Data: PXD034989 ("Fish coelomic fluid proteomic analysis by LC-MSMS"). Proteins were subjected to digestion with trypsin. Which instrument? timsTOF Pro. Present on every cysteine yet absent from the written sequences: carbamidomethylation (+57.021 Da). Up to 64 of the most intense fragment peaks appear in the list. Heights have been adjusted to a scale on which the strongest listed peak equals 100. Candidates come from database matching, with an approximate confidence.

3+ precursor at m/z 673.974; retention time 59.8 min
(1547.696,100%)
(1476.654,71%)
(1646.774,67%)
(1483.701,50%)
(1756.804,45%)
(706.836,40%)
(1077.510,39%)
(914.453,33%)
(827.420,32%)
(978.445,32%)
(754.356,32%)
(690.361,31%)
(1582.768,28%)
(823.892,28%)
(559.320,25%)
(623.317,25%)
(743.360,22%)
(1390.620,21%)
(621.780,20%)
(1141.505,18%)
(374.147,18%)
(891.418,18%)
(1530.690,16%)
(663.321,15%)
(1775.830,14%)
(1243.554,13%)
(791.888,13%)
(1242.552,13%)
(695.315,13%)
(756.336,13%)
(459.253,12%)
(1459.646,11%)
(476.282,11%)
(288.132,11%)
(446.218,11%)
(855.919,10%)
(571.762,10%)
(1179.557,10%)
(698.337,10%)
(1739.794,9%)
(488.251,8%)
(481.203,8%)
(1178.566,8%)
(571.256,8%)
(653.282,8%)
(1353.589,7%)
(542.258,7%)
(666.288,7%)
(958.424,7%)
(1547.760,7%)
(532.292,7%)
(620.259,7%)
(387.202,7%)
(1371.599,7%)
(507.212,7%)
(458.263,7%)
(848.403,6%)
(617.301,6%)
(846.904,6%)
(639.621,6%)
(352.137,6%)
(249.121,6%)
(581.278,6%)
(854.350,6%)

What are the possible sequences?
NMQVASFTYSHMM[Oxidation]SLTR, high, 95%

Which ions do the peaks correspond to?
249.12 int FT, 374.15 b3, 446.22 y7(2+), 459.25 y4-NH3, 476.28 y4, 559.32 y5-CH4SO, 571.26 y9(2+), 571.76 y9(2+) iso1, 621.78 y10(2+), 623.32 y5, 663.32 y11-CH4SO(2+), 690.36 y6-CH4SO, 695.32 y11(2+), 754.36 y6, 791.89 y14-CH4SO(2+), 823.89 y14(2+), 827.42 y7-CH4SO, 891.42 y7, 914.45 y8-CH4SO, 978.45 y8, 1077.51 y9-CH4SO, 1141.51 y9, 1242.55 y10, 1243.55 y10 iso1, 1371.60 y11-H2O, 1459.65 y12-NH3, 1476.65 y12, 1483.70 y13-CH4SO, 1547.70 y13, 1582.77 y14-CH4SO, 1646.77 y14, 1756.80 y15-H2O